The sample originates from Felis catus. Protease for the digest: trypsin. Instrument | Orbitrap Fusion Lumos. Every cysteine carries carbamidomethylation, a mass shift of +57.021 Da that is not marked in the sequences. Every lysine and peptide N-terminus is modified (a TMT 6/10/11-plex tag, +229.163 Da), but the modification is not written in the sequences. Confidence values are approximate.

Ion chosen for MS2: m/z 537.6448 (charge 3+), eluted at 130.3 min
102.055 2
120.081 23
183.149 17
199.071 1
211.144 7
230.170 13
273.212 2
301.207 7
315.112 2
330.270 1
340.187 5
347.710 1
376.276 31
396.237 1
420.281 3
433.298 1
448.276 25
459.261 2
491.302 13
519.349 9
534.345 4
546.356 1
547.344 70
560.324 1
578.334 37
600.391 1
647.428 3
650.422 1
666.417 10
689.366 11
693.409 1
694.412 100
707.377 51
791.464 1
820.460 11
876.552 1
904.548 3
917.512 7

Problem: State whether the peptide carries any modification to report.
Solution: No modifications to list.

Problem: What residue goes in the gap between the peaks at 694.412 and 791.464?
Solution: The spacing of 97.052 matches proline (P), whose residue mass is 97.053.

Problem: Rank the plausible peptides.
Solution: AFVFPIESDK (confidence 99%)

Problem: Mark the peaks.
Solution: Imm-E at 102.055; Imm-F at 120.081; int. PI-CO at 183.149; int. PI at 211.144; tag ion at 230.170; a1 at 273.212; b1 at 301.207; int. PIE at 340.187; y1 at 376.276; a2 at 420.281; b2 at 448.276; y6^2 at 459.261; y2 at 491.302; a3 at 519.349; b3 at 547.344; y3-H2O at 560.324; y3 at 578.334; a4 at 666.417; y4-H2O at 689.366; b4 at 694.412; y4 at 707.377; b5 at 791.464; y5 at 820.460; a6 at 876.552; b6 at 904.548; y6 at 917.512

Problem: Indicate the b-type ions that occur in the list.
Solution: b1, b2, b3, b4, b5 and b6.

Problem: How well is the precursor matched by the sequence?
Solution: That is an error of +0.3 ppm, since the calculated m/z is 537.6447.

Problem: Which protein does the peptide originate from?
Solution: Pentraxin family member (CRP, A0ABI7XJI2), residues 27 to 36.